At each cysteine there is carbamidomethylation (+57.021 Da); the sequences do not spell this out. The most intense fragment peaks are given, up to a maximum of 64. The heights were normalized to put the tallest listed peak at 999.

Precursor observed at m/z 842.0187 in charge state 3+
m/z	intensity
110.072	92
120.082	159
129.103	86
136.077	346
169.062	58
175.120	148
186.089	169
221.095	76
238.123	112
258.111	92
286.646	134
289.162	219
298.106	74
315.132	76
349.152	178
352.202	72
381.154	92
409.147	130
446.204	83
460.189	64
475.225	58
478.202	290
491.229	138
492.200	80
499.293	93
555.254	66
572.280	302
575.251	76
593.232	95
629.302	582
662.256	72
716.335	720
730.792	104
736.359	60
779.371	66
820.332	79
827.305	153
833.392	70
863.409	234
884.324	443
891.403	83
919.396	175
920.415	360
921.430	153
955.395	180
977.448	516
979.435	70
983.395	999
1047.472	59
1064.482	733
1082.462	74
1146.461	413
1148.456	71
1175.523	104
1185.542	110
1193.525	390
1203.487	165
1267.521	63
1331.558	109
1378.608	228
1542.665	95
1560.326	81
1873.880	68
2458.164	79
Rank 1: [Formyl]-QDHPSSM[Oxidation]GVYGQESGGFSGPGENR [0.85]; or another sequence or form [0.15]
Calculated monoisotopic mass: 2523.0357 Da | Precursor error: -0.6 ppm | Explained intensity: 81% | Bond coverage: 18 of 23 | Organism: Homo sapiens | Neutral mass: 2523.034 Da | Order not fixed by the main ion series: Q1-H3, P4-S5, S6-M7, G21-E22
Peak labels:
110.072  immonium H
120.082  immonium F
136.077  immonium Y
175.120  y1
186.089  GQ internal
221.095  YG internal
258.111  QE internal
286.646  y5^2+
289.162  y2
315.132  GQE internal
349.152  YGQ internal
381.154  a3
409.147  b3
475.225  y4
492.200  b9^2+
555.254  y5-17
572.280  y5
575.251  PSSM[Oxidation]GV internal
593.232  b5
629.302  y6
662.256  b6-18
716.335  y7
730.792  b13^2+
820.332  b8-64
827.305  b7
863.409  y8
884.324  b8
919.396  b9-64
920.415  y9
955.395  a9
977.448  y10
983.395  b9
1064.482  y11
1082.462  b10-64
1146.461  b10
1175.523  y12-18
1193.525  y12
1203.487  b11
1331.558  b12
1378.608  y14

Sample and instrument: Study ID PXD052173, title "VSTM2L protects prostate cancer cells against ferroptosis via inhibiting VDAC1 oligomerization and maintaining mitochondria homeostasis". Organism of origin: Homo sapiens. The study asks how VSTM2L regulates ferroptosis in prostate cancer cells through VDAC1. Flag-tagged VDAC1 or VSTM2L was immunoprecipitated from overexpressing LNCaP cells and co-precipitated proteins were identified by mass spectrometry. Experimental condition: strain: LNCaP; material: cells; health: prostate cancer; genotype: overexpression of Flag-VDAC1; treatment: anti-Flag pull-down of VDAC1; extract: anti-Flag immunoprecipitate, gel bands. The digestion used trypsin. Run on Q Exactive HF, fragmented with HCD.